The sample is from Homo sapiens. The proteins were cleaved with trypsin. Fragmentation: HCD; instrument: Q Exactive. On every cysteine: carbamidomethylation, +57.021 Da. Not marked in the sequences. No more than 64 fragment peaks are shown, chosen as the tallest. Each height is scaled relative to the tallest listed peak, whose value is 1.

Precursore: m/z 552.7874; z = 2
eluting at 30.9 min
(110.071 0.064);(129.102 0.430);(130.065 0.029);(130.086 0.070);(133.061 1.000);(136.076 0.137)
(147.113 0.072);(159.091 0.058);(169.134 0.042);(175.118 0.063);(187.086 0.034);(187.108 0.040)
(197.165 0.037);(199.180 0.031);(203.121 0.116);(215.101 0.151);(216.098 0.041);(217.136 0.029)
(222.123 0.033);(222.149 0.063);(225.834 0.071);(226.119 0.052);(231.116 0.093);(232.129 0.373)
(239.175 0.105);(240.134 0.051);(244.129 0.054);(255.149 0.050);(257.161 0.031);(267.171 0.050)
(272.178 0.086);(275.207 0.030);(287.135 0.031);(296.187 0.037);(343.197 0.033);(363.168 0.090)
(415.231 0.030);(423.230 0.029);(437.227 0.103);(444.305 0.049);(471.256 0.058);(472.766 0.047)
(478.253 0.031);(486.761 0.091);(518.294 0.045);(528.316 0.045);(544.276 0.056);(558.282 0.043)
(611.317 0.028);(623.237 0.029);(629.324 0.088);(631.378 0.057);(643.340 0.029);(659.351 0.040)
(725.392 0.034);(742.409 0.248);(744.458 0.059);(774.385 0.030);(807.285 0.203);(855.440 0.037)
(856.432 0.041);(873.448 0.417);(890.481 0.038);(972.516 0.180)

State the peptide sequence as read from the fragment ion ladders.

Precursor record: m/z 552.7874 | charge 2+ | neutral mass 1103.560 Da.

y ladder as read from the C-terminus, with water plus a proton (19.018) as the base:
y1 133.061: +114.043 = N
y2 232.129: +99.068 = V
y3 363.168: +131.039 = M
y(n) 890.481: +527.313 = unidentified residues
Difference between MH+ and the last y ion: 214.09 = a gap (could be D + V, in either order)

b series read N-terminus first; origin at a proton (1.007):
b2 215.101: +214.094 = a gap (could be D + V, in either order)
b3 343.197: +128.096 = K
b4 471.256: +128.059 = Q
b5 558.282: +87.026 = S
b6 629.324: +71.042 = A
b7 742.409: +113.085 = L/I
b8 873.448: +131.039 = M
b9 972.516: +99.068 = V
Gap between the last b ion and the whole peptide (MH+, less water): 114.04 = N

That gives <214.094>KQSALMVN; these steps do not settle the rest. L is written for L/I.

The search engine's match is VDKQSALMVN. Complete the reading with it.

214.094: VD, 214.095 by calculation
The whole peptide comes to 1103.564 Da, against 1103.560 measured.

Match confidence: 99%
Peak identities:
y1: 133.061
y2: 232.129
y3: 363.168
y8: 890.481
b2: 215.101
b3: 343.197
b4: 471.256
b5: 558.282
b6: 629.324
b7: 742.409
b8: 873.448
b8++: 437.227
b9: 972.516
b9++: 486.761
b6-H2O: 611.317
b8-H2O: 855.440
b9-NH3++: 478.253
a2: 187.108
precursor-NH3++: 544.276
int MV-CO: 203.121
int QS: 216.098
int MV: 231.116
int DK: 244.129
int KQ: 257.161
int QSA: 287.135
int KQSA: 415.231